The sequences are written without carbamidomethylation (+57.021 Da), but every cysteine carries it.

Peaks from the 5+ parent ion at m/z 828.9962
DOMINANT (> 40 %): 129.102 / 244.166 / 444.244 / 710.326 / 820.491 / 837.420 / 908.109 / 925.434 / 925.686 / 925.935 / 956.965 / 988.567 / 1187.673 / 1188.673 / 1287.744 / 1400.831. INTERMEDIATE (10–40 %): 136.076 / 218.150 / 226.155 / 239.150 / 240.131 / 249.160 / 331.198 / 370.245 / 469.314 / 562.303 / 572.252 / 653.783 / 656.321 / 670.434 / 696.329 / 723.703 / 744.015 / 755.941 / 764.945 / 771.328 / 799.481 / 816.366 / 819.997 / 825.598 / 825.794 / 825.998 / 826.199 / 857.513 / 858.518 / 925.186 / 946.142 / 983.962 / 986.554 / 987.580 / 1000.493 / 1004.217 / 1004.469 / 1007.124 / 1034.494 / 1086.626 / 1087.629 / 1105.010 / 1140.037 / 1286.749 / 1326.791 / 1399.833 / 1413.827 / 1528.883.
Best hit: KPEDWDDKEYIPDPEDKKPEGYDDIPKELPDPEAK (prob. 0.90)
Mods: none | Molecular formula: C185H274N42O66 | Calculated monoisotopic mass: 4139.9375 Da | Mass error: +1.7 ppm | Explained intensity: 35% | Bonds covered: 12 of 34 | Observed mass: 4139.945 Da | Order taken from the database: K1-P2, E3-D6, D7-E9, P12-D13, P14-D16, P19-I25, P26-L29, P30-D31, P32-E33, A34-K35
Matched peaks: y1-H2O at 129.102, Y immonium at 136.076, y2 at 218.150, b2 at 226.155, y4 at 444.244, y10++ at 562.303, b9++ at 572.252, b10++ at 653.783, y6 at 656.321, b11++ at 710.326, y19+++ at 723.703, b6 at 771.328, b13++ at 816.366, prec-NH3^5 at 825.598, prec-NH3^5 isotope at 825.794, prec-NH3^5 2nd isotope at 825.998, prec-NH3^5 3rd isotope at 826.199, y22+++ at 837.420, y24+++ at 908.109, y17++ at 956.965
Another precursor seems to contribute: KQIVTVEGGLSVISPK, 2+, precursor 827.99. Ions: y2 at 244.166, y3 at 331.198, b3 at 370.245, b4 at 469.314, y9 at 857.513, y10 at 986.554

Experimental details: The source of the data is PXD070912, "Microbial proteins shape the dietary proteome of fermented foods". The sample was digested using trypsin. Which instrument and fragmentation? Orbitrap Exploris 480 and HCD.